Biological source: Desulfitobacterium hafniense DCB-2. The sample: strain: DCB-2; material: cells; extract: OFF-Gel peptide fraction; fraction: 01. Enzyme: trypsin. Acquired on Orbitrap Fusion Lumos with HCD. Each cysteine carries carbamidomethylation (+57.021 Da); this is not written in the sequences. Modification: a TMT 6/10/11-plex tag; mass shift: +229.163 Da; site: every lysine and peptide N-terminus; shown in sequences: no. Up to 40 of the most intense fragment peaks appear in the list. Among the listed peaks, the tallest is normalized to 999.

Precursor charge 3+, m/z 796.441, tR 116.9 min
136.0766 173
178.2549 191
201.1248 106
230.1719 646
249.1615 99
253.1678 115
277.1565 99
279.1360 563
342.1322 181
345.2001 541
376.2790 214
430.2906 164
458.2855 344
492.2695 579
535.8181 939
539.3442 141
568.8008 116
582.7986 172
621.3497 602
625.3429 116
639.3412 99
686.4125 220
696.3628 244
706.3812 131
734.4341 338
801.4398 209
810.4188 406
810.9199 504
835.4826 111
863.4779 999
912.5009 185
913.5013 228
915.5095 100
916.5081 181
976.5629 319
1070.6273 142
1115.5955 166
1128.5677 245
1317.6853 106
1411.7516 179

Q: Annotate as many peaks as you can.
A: 376.2790: y1+ +K, 539.3442: y2+ +Y, 686.4125: y3+ +F, 801.4398: y4+ +D, 1070.6273: y6+ +IR, 535.8181: y6++, 1411.7516: y9+ +PED, 706.3812: y9++, 345.2001: b1+ +D, 458.2855: b2+ +L, 621.3497: b3+ +Y, 734.4341: b4+ +I, 863.4779: b5+ +E, 976.5629: b6+ +I, 1317.6853: b9+ +PED, 430.2906: a2+, 835.4826: a5+, 249.1615: internal-LY-CO, 277.1565: internal-LY, 342.1322: internal-PED, 136.0766: imm. Y, 230.1719: intact tag

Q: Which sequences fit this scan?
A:
#1 DLYIEIPEDIRDFYK - high

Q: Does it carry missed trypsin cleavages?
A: Missed after R11; count 1.

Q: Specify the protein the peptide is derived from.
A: tryptophan synthase (Dhaf_0861, B8FX38), residues 64 to 78.